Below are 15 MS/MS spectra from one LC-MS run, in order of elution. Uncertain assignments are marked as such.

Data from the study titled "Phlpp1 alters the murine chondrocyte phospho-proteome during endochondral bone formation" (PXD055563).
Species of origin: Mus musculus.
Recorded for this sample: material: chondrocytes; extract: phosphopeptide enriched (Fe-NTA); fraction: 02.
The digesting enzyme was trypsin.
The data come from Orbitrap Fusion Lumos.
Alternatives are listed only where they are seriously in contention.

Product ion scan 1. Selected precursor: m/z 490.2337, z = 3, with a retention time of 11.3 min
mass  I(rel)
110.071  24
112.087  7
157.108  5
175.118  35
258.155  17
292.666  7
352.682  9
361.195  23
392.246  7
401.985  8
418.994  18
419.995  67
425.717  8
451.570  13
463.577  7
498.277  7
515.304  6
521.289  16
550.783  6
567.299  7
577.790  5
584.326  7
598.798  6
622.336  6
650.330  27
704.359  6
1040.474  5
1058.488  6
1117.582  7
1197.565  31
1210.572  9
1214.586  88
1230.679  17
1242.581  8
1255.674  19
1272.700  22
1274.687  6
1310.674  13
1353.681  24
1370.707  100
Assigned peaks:
110.071 imm H
112.087 imm R-NH3
157.108 y1-H2O
175.118 y1
258.155 y4++
292.666 y5-H3PO4++
361.195 y6-H3PO4++
392.246 b1
425.717 y7-H3PO4++
498.277 y4-NH3
515.304 y4
521.289 b2
584.326 y5-H3PO4
598.798 b8-H3PO4++
622.336 a3
650.330 b3
Possible peptides: {"[TMTpro]-SEEHS[Phospho]PSRR": 0.99}
Precursor neutral mass: 1467.679 Da | Order not fixed by the main ion series: H4-S5, P6-R8

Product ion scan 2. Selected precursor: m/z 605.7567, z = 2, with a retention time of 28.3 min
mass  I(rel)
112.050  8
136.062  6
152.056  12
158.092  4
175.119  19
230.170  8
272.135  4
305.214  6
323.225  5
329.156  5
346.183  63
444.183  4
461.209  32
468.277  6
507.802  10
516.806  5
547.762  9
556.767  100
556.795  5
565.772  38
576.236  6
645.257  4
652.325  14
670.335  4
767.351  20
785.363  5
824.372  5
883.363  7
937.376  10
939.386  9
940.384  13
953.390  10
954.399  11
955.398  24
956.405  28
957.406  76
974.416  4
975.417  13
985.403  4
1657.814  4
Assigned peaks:
158.092 y1-NH3
175.119 y1
272.135 y2-NH3
305.214 intact tag
329.156 y3-NH3
346.183 y3
444.183 y4-NH3
461.209 y4
468.277 b1
556.767 p-H3PO4++
576.236 y5
645.257 y6-H3PO4
652.325 b3-H3PO4
767.351 b4-H3PO4
824.372 b5-H3PO4
Possible peptides: {"[TMTpro]-YS[Phospho]DDGNR": 0.99}
Precursor neutral mass: 1209.499 Da | Order not fixed by the main ion series: G5-N6

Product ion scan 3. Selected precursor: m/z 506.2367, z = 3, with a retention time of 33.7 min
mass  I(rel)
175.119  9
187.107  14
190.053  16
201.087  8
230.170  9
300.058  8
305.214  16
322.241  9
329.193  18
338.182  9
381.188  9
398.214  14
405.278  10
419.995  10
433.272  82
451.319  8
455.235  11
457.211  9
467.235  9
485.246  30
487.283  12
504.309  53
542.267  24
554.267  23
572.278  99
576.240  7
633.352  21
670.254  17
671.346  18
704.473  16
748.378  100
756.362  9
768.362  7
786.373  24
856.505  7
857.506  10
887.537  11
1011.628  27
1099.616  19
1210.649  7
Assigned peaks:
175.119 y1
187.107 int(VS)
201.087 int(AE)
305.214 intact tag
329.193 y3
398.214 y4-H3PO4
405.278 a1
433.272 b1
485.246 y5-H3PO4
487.283 b2-NH3
504.309 b2
572.278 y6-H3PO4
633.352 b3
670.254 y6
671.346 y7-H3PO4
748.378 b4
786.373 y8-H3PO4
Possible peptides: {"[TMTpro]-QAEDVSSS[Phospho]GPR": 0.90, "[TMTpro]-QAEDVSS[Phospho]SGPR": 0.05}
Too few site-determining ions to place the modification firmly.
Precursor neutral mass: 1515.688 Da | Order not fixed by the main ion series: S6-S8, G9-P10

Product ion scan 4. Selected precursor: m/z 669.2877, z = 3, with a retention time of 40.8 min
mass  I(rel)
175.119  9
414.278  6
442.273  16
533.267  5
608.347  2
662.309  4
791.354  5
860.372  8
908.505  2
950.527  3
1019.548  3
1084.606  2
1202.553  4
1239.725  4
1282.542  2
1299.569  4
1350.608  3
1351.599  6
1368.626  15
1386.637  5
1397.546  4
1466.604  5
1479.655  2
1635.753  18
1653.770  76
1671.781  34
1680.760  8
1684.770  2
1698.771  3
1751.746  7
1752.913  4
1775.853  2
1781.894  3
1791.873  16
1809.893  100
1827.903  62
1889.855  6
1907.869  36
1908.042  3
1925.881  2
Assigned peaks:
175.119 y1
414.278 a1
442.273 b1
533.267 y4
608.347 b3-H3PO4
662.309 y5
791.354 y6
860.372 y7-H3PO4
950.527 b5-H3PO4
1202.553 y9-H3PO4
1466.604 y11-H3PO4
Possible peptides: {"[TMTpro]-HPS[Phospho]WRS[Phospho]EETQER": 0.90}
Precursor neutral mass: 2004.841 Da | Order not fixed by the main ion series: P2-S6, T9-E11

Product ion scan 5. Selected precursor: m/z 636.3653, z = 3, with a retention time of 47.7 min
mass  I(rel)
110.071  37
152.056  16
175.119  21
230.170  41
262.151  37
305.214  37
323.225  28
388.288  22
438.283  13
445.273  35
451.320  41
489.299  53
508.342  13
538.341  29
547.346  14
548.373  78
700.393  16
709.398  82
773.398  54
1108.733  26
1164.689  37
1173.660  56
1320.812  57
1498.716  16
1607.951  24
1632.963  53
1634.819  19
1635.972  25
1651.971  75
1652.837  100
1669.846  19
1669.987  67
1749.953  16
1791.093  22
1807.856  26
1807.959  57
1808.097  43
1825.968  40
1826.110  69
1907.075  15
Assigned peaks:
305.214 intact tag
451.320 y1
489.299 b2-H3PO4
548.373 y2
1108.733 y4
1320.812 y6
1907.075 p
Possible peptides: {"[TMTpro]-TT[Phospho]PDK[TMTpro]QPK[TMTpro]": 0.70, "[TMTpro]-T[Phospho]TPDK[TMTpro]QPK[TMTpro]": 0.30}
Too few site-determining ions to place the modification firmly.
Precursor neutral mass: 1906.074 Da

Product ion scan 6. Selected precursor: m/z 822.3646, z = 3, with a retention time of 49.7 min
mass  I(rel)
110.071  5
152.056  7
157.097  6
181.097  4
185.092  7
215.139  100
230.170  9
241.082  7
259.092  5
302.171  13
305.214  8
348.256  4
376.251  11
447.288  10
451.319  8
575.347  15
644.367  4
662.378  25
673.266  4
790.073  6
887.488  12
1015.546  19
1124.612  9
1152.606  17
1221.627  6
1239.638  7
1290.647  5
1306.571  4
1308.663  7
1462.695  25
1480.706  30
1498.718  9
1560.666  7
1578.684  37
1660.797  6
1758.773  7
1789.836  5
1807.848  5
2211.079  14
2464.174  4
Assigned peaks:
110.071 imm H
157.097 int(SP-CO)
185.092 int(SP)
215.139 y2
241.082 int(EE-H2O)
259.092 int(EE)
302.171 y3
305.214 intact tag
348.256 a1
376.251 b1
447.288 b2
575.347 b3
644.367 b4-H2O
662.378 b4
673.266 int(PTEEES)
887.488 b6
1015.546 b7
1124.612 a8
1152.606 b8
1221.627 b9-H2O
1239.638 b9
1308.663 b10-H3PO4
1480.706 b12-H3PO4
1560.666 b12-H2O
1578.684 b12
1758.773 b14-H2O
1807.848 b15-H3PO4
Possible peptides: {"[TMTpro]-AAQSPQQHSS[Phospho]GDPTEEESPV": 0.85, "[TMTpro]-AAQSPQQHS[Phospho]SGDPTEEESPV": 0.10}
Too few site-determining ions to place the modification firmly.
Precursor neutral mass: 2464.072 Da | Order not fixed by the main ion series: P5-Q6, S10-D12, P13-E17, P19-V20

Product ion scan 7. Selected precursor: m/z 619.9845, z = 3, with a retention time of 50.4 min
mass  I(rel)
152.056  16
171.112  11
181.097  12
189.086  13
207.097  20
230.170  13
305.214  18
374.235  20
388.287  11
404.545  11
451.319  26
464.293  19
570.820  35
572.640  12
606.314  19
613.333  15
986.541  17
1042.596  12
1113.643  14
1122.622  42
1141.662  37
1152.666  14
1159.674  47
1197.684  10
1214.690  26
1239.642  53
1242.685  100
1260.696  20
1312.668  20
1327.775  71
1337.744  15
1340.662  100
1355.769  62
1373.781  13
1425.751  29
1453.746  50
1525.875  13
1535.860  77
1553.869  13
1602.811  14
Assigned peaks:
189.086 y2-H2O
207.097 y2
305.214 intact tag
464.293 b5-H3PO4++
606.314 b7++
1113.643 b7-H3PO4
1242.685 b8-H3PO4
1312.668 a8
1340.662 b8
1355.769 b9-H3PO4
1425.751 a9
1453.746 b9
1553.869 b11-H3PO4
Possible peptides: {"[TMTpro]-RLRQS[Phospho]GEELPTTS": 0.90}
Precursor neutral mass: 1856.932 Da | Order not fixed by the main ion series: R1-E7, P10-T11, T12-S13

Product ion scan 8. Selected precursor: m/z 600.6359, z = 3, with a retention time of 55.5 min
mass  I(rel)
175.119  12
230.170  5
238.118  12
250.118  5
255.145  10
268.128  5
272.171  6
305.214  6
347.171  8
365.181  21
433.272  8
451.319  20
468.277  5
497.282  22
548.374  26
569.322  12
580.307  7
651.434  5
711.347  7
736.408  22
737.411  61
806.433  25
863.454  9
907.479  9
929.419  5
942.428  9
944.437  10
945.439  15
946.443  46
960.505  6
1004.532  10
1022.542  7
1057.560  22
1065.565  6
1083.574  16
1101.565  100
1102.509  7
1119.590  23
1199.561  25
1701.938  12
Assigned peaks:
305.214 intact tag
433.272 b1
451.319 y1
580.307 b2
651.434 y3
711.347 b3
Possible peptides: {"[TMTpro]-QM[Oxidation]MSS[Phospho]PSTVK[TMTpro]": 0.55, "[TMTpro]-QM[Oxidation]MS[Phospho]SPSTVK[TMTpro]": 0.25, "[TMTpro]-QM[Oxidation]MSSPS[Phospho]TVK[TMTpro]": 0.10}
Too few site-determining ions to place the modification firmly.
Precursor neutral mass: 1798.886 Da

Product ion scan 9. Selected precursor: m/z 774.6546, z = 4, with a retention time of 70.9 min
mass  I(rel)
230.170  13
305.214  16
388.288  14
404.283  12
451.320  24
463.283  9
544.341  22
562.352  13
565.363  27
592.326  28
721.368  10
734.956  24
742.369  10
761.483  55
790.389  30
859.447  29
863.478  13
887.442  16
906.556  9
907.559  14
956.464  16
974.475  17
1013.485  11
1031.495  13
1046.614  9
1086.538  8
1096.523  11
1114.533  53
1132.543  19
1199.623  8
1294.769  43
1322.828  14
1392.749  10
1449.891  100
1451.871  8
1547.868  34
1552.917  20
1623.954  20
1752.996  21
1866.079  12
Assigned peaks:
305.214 intact tag
451.320 y1
463.283 b2
544.341 int(EK[TMTpro]-H2O)
562.352 int(EK[TMTpro])
565.363 y2
592.326 b3
721.368 b4
761.483 y4
790.389 b5-H3PO4
887.442 b6-H3PO4
974.475 b7-H3PO4
1031.495 b8-H3PO4
1132.543 b9-H3PO4
1322.828 y6
1451.871 y7
1552.917 y8
1623.954 y9
1752.996 y10
1866.079 y11
Possible peptides: {"[TMTpro]-SAEES[Phospho]PSGTLEATEK[TMTpro]EPVNK[TMTpro]": 0.95}
Precursor neutral mass: 3094.589 Da | Order not fixed by the main ion series: S1-A2, S5-T9, K15-E16, P17-V18

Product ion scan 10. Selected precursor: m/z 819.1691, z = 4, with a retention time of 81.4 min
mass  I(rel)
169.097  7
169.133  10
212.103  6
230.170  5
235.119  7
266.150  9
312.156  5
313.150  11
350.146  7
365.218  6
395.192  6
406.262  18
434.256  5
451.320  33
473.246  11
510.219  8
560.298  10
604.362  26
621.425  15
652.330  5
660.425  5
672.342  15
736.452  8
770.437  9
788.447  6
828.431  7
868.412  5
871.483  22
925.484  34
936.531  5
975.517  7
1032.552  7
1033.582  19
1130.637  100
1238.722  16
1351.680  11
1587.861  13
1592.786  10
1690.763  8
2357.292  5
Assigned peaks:
169.097 int(PA)
212.103 int(PN)
266.150 int(PAP)
313.150 int(PNT)
365.218 int(PAPV)
395.192 int(PPAE)
406.262 b1
451.320 y1
510.219 int(PPAED)
604.362 b3
621.425 y3
736.452 y4
770.437 b5-H2O
788.447 b5
871.483 b6-H3PO4
936.531 y6
1033.582 y7
1130.637 y8
Possible peptides: {"[TMTpro]-TPTPST[Phospho]PGDTQPNTPAPVPPAEDGIK[TMTpro]": 0.55, "[TMTpro]-TPTPS[Phospho]TPGDTQPNTPAPVPPAEDGIK[TMTpro]": 0.15, "[TMTpro]-TPTPSTPGDTQPNT[Phospho]PAPVPPAEDGIK[TMTpro]": 0.15, "[TMTpro]-TPTPSTPGDT[Phospho]QPNTPAPVPPAEDGIK[TMTpro]": 0.05}
Too few site-determining ions to place the modification firmly.
Precursor neutral mass: 3272.647 Da

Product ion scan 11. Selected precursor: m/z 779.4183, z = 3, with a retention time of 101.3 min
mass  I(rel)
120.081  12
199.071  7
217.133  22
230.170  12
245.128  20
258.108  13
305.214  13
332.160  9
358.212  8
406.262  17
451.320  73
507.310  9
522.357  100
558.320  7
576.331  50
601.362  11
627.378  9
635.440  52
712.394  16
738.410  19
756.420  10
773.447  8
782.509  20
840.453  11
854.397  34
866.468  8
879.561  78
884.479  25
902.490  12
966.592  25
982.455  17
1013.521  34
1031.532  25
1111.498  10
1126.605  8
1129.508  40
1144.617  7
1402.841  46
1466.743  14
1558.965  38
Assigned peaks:
120.081 imm F
217.133 int(PF-CO)
245.128 int(PF)
258.108 int(QE)
305.214 intact tag
332.160 int(SPF)
358.212 int(PFL)
406.262 b1
451.320 y1
507.310 b2
522.357 y2
576.331 b3-H3PO4
635.440 y3
782.509 y4
854.397 b5-H2O
879.561 y5
902.490 b6-H3PO4
966.592 y6
982.455 b6-H2O
1031.532 b7-H3PO4
1111.498 b7-H2O
1129.508 b7
1144.617 b8-H3PO4
Possible peptides: {"[TMTpro]-TTS[Phospho]PTQELQSPFLAK[TMTpro]": 0.98}
Precursor neutral mass: 2335.233 Da | Order not fixed by the main ion series: S3-E7, L8-Q9

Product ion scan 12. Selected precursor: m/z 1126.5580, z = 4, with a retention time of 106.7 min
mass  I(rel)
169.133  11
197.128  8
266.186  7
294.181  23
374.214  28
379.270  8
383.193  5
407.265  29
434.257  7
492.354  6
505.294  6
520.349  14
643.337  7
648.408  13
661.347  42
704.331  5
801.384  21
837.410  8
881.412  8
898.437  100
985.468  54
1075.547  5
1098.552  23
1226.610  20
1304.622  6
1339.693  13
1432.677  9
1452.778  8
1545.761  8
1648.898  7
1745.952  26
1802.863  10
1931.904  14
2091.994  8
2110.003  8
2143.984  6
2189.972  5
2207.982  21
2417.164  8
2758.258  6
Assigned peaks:
169.133 int(PV-CO)
197.128 int(PV)
294.181 int(PPV)
374.214 y4
383.193 int(PVEG)
407.265 int(PPVL)
434.257 b1
505.294 b2
520.349 int(PPVLI)
648.408 int(PPVLIQ)
661.347 b4-H3PO4
704.331 y7
801.384 y8
837.410 b12++
881.412 y9-NH3
898.437 y9
985.468 y10
1098.552 y11
1226.610 y12
1304.622 b9
1339.693 y13
1432.677 b10
1452.778 y14
1545.761 b11
1648.898 y16
1745.952 y17
1802.863 b13
1931.904 b14
2110.003 b16-H3PO4
2143.984 b16-CH4SO
2189.972 b16-H2O
2207.982 b16
2758.258 b22
Possible peptides: {"[TMTpro]-EASS[Phospho]PPTHIQLQEEM[Oxidation]EPVEGPAPPVLIQLSPPNTDAGAR": 0.65, "[TMTpro]-EAS[Phospho]SPPTHIQLQEEM[Oxidation]EPVEGPAPPVLIQLSPPNTDAGAR": 0.30}
Too few site-determining ions to place the modification firmly.
Precursor neutral mass: 4502.203 Da

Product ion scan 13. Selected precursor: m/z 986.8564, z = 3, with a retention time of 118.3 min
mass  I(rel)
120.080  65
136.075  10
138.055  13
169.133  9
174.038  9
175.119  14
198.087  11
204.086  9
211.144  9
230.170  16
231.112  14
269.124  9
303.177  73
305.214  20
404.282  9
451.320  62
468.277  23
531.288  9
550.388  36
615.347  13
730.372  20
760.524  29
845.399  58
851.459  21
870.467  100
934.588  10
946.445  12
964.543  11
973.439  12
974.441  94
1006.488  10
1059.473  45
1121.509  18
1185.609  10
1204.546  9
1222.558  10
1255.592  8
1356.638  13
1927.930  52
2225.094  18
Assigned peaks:
120.080 imm F
305.214 intact tag
404.282 b1
451.320 y1
550.388 y2
760.524 y4
851.459 b5
934.588 y6
964.543 b6
Possible peptides: {"[TMTpro]-VQMTSLGSTGS[Phospho]PVFTFSSPIVK[TMTpro]": 0.40, "[TMTpro]-VQMTSLGS[Phospho]TGSPVFTFSSPIVK[TMTpro]": 0.20, "[TMTpro]-VQMTSLGSTGSPVFT[Phospho]FSSPIVK[TMTpro]": 0.15, "[TMTpro]-VQMTSLGSTGSPVFTFSS[Phospho]PIVK[TMTpro]": 0.05}
Too few site-determining ions to place the modification firmly.
Precursor neutral mass: 2957.547 Da

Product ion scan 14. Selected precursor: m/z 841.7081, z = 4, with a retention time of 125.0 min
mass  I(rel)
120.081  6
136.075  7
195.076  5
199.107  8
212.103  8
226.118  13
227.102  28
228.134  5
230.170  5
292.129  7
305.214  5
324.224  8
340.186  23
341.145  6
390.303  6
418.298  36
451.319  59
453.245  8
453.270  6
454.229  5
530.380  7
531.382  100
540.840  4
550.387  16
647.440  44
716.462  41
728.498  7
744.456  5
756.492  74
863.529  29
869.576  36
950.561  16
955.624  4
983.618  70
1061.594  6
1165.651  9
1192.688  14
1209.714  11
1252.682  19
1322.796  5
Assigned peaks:
120.081 imm F
136.075 imm Y
199.107 int(PE-CO)
212.103 int(NP)
226.118 int(PQ)
227.102 int(PE)
228.134 int(IN)
292.129 int(YQ)
305.214 intact tag
324.224 y3++
340.186 int(PEL)
341.145 int(NPE)
390.303 a1
418.298 b1
451.319 y1
453.245 int(PQIN)
453.270 int(PELL)
454.229 int(INPE)
531.382 b2
550.387 y2
647.440 y3
716.462 y4-H3PO4
728.498 a4
756.492 b4
863.529 y5-H3PO4
869.576 b5
950.561 y6-H3PO4
955.624 a6
983.618 b6
1165.651 y8-H3PO4
1192.688 b8-NH3
1209.714 b8
1252.682 y9-H3PO4
1322.796 b9
Possible peptides: {"[TMTpro]-ILPQINPELLYQTSVSSQSFS[Phospho]PVK[TMTpro]": 0.99}
Precursor neutral mass: 3362.803 Da | Order not fixed by the main ion series: P3-Q4, P7-E8, L10-S21

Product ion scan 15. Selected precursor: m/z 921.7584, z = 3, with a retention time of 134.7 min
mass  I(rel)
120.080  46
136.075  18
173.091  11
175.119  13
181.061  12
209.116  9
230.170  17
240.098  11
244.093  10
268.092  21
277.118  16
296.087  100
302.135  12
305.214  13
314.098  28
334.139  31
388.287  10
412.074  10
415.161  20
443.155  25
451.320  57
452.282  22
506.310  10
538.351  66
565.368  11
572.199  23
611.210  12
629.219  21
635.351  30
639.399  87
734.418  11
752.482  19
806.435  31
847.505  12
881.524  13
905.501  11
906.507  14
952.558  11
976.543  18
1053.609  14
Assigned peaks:
120.080 imm F
136.075 imm Y
302.135 int(TAE)
305.214 intact tag
314.098 b3-H3PO4
334.139 int(FEG)
412.074 b3
451.320 y1
538.351 y2
639.399 y3
752.482 y4
881.524 y5
952.558 y6
1053.609 y7
Possible peptides: {"[Acetyl]-SS[Phospho]DFEGYEQDFAVLTAEITSK[TMTpro]": 0.60, "[Acetyl]-S[Phospho]SDFEGYEQDFAVLTAEITSK[TMTpro]": 0.25}
Too few site-determining ions to place the modification firmly.
Precursor neutral mass: 2762.253 Da